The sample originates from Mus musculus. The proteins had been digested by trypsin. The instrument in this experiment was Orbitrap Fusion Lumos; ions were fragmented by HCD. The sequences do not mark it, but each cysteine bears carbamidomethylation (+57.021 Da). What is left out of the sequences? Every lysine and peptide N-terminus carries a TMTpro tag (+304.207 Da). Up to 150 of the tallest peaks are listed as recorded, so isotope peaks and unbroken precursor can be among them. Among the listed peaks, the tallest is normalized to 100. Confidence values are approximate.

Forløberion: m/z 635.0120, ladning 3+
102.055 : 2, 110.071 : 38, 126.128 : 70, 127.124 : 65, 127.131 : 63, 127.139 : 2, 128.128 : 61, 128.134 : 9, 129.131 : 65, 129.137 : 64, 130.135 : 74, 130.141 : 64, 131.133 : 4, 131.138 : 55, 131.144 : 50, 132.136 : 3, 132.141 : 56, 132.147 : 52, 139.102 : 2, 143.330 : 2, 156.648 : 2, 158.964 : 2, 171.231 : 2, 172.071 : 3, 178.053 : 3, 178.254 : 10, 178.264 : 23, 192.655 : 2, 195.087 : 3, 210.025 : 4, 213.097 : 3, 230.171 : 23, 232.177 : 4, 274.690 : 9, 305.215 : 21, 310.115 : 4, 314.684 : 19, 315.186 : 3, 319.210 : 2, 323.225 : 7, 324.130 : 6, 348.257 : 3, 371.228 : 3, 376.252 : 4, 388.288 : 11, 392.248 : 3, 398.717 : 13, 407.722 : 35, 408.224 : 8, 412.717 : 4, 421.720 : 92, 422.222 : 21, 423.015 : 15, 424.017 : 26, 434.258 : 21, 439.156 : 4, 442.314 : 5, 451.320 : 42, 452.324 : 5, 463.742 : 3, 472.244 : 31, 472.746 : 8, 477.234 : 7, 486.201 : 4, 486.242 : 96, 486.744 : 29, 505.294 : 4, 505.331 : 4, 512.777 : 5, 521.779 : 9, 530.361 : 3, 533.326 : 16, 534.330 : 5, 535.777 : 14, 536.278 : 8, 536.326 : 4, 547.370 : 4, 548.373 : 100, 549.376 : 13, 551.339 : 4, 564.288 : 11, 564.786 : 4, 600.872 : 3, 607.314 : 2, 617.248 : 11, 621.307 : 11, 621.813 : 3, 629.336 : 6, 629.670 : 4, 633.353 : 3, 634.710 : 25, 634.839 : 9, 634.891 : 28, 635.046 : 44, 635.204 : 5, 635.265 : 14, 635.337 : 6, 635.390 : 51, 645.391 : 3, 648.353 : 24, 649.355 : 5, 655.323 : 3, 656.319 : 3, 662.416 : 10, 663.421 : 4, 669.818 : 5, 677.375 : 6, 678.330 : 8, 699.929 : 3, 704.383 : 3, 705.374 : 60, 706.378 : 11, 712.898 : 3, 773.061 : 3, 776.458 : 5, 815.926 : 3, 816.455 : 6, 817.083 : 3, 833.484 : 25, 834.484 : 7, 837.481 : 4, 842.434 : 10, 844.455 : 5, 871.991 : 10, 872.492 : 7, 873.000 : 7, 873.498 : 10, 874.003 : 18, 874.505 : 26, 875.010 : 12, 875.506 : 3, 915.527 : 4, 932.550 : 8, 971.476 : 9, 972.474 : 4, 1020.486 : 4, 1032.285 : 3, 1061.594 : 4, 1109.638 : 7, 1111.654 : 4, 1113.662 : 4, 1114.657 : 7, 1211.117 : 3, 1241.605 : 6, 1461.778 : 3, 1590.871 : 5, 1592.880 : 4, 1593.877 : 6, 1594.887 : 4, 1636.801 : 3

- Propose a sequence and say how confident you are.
  EVN[Deamidated]GHEVGNNPK
Estimated confidence: confident
Lower-ranked matches: none

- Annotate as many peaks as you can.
  102.055 immonium E, 110.071 immonium H, 126.128 reporter ion, 127.124 reporter ion, 127.131 reporter ion, 127.139 reporter ion, 128.128 reporter ion, 128.134 reporter ion, 129.131 reporter ion, 129.137 reporter ion, 130.135 reporter ion, 130.141 reporter ion, 131.133 reporter ion, 131.138 reporter ion, 131.144 reporter ion, 132.136 reporter ion, 132.141 reporter ion, 132.147 reporter ion, 172.071 int GN, 195.087 int GH, 274.690 y2++, 305.215 tag ion, 310.115 int N[Deamidated]GH, 324.130 int GHE, 412.717 b5-H2O++, 421.720 b5++, 422.222 b5++ iso1, 434.258 b1+, 439.156 int N[Deamidated]GHE, 451.320 y1+, 452.324 y1+ iso1, 477.234 b6-H2O++, 486.242 b6++, 486.744 b6++ iso1, 505.331 a2+, 530.361 y2-H2O+, 533.326 b2+, 534.330 b2+ iso1, 535.777 b7++, 536.278 b7++ iso1, 548.373 y2+, 549.376 y2+ iso1, 564.288 b8++, 564.786 b8++ iso1, 621.307 b9++, 621.813 b9++ iso1, 629.336 precursor-NH3+++, 629.670 precursor-NH3+++ iso1, 645.391 y3-NH3+, 648.353 b3+, 649.355 b3+ iso1, 662.416 y3+, 663.421 y3+ iso1, 669.818 b10-NH3++, 677.375 a4+, 678.330 b10++, 705.374 b4+, 706.378 b4+ iso1, 776.458 y4+, 816.455 y5-NH3+, 833.484 y5+, 834.484 y5+ iso1, 842.434 b5+, 915.527 y6-NH3+, 932.550 y6+, 971.476 b6+, 972.474 b6+ iso1, 1061.594 y7+, 1241.605 b9+

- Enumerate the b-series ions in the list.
  b1, b2, b3, b4, b5, b6, b7, b8, b9 and b10.

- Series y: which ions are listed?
  y1, y2, y3, y4, y5, y6 and y7.

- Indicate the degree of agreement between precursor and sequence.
  m/z (calc) = 635.0104; error = +2.6 ppm.